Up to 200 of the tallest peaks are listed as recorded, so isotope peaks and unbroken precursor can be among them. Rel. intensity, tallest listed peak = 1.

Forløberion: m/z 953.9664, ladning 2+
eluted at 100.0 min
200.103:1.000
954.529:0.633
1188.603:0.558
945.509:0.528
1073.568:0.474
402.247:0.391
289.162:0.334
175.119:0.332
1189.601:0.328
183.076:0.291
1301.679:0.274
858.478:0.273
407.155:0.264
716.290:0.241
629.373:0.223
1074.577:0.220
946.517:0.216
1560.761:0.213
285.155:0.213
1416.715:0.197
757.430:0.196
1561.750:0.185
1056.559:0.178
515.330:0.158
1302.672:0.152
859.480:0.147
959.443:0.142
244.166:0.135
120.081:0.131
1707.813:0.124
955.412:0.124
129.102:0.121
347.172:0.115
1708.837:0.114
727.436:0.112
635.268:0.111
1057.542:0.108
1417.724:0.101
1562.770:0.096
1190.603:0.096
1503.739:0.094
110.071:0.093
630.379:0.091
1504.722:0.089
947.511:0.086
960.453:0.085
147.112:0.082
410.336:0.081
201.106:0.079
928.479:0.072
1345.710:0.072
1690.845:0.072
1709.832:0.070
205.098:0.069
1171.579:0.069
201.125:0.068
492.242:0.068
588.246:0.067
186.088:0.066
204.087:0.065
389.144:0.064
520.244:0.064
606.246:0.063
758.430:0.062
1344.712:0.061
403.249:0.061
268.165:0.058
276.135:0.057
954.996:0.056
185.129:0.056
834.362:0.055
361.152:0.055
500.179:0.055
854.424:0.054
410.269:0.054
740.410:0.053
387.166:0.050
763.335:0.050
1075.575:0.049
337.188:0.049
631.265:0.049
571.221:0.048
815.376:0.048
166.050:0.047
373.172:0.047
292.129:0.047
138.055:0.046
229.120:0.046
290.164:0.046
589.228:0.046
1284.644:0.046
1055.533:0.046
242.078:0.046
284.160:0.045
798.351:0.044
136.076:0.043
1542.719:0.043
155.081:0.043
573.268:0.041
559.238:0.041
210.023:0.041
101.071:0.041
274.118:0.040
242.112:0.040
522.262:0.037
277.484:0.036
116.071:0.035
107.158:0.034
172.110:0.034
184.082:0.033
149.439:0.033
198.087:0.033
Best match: AQFGSDLDQSTQNLLNR - confident
Formula: C79H127N25O30
Calculated monoisotopic mass: 1905.9181 Da
Error: +0.1 ppm
Share of listed intensity explained: 64%
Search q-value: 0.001
Source protein: ATP synthase alpha subunit C-terminal domain-containing protein (DPMN_112919, A0A9D4QQG4)
Location: 15-31
Measured neutral mass: 1905.918 Da
Residues whose order the peaks leave open: A1-Q2
What each peak is: 175.119 [y1], 289.162 [y2], 402.247 [y3], 515.330 [y4], 629.373 [y5], 757.430 [y6], 858.478 [y7], 945.509 [y8], 1073.568 [y9], 1188.603 [y10], 1301.679 [y11], 1416.715 [y12], 1503.739 [y13], 1560.761 [y14], 1707.813 [y15], 854.424 [y15^2], 200.103 [b2], 347.172 [b3], 606.246 [b6], 834.362 [b8], 740.410 [y6-17], 928.479 [y8-17], 1171.579 [y10-17], 1284.644 [y11-17], 183.076 [b2-17], 387.166 [b4-17], 588.246 [b6-18], 589.228 [b6-17], 172.110 [a2], 201.125 [int. DL-28], 205.098 [int. FG], 229.120 [int. DL], 274.118 [int. FGS-18], 276.135 [int. QF], 292.129 [int. FGS], 373.172 [int. GSDL], 407.155 [int. FGSD], 101.071 [imm. Q], 120.081 [imm. F], 184.082 [b2-17+i], 201.106 [b2+i], 290.164 [y2+i], 403.249 [y3+i], 630.379 [y5+i], 758.430 [y6+i], 859.480 [y7+i], 946.517 [y8+i], 1074.577 [y9+i], 1075.575 [y9+2i], 1189.601 [y10+i], 1190.603 [y10+2i], 1302.672 [y11+i], 1417.724 [y12+i]

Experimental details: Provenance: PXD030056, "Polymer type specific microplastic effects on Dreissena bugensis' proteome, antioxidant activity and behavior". Species sampled: Dreissena rostriformis bugensis. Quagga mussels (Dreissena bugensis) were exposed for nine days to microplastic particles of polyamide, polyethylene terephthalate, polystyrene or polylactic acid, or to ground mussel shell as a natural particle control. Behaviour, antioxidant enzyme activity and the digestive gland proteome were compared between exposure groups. Conditions of this sample: material: digestive gland. Peptides were generated by digestion with trypsin. Which instrument? Q Exactive HF-X.